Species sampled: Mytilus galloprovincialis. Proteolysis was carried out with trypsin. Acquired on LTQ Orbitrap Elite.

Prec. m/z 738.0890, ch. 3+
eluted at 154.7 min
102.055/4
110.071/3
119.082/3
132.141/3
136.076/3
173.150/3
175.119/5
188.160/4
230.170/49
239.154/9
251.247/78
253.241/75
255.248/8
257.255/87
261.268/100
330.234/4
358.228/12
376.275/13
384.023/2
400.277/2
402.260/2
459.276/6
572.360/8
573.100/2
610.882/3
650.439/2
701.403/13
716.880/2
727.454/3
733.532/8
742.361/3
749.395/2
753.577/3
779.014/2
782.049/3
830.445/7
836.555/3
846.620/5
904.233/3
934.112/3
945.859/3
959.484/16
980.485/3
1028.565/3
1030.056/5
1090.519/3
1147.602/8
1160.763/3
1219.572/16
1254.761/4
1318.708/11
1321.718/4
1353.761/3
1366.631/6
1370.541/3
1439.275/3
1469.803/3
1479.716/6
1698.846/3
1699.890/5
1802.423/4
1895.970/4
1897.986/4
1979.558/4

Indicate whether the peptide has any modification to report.
Yes (a TMT 6/10/11-plex tag on the N-terminus, a TMT 6/10/11-plex tag on K11 and a TMT 6/10/11-plex tag on K12).

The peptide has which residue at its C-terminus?
Lysine (K).

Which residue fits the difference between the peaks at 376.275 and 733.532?
For a gap of 357.257, the match is lysine (K) with a TMT 6/10/11-plex tag, with residue mass 357.258.

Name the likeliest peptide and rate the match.
1. [TMT6plex]-QTLEEEMEFLK[TMT6plex]K[TMT6plex] (confidence 0.99)

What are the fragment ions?
102.055 imm. E, 230.170 tag ion, 330.234 a1+, 358.228 b1+, 376.275 y1+, 459.276 b2+, 572.360 b3+, 701.403 b4+, 733.532 y2+, 830.445 b5+, 846.620 y3+, 959.484 b6+, 1090.519 b7+, 1219.572 b8+, 1366.631 b9+, 1479.716 b10+

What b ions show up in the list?
b1, b2, b3, b4, b5, b6, b7, b8, b9 and b10.

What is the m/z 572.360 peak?
The ion observed at m/z 572.360 is b3+. It represents the first 3 residues (QTL), charge 1+.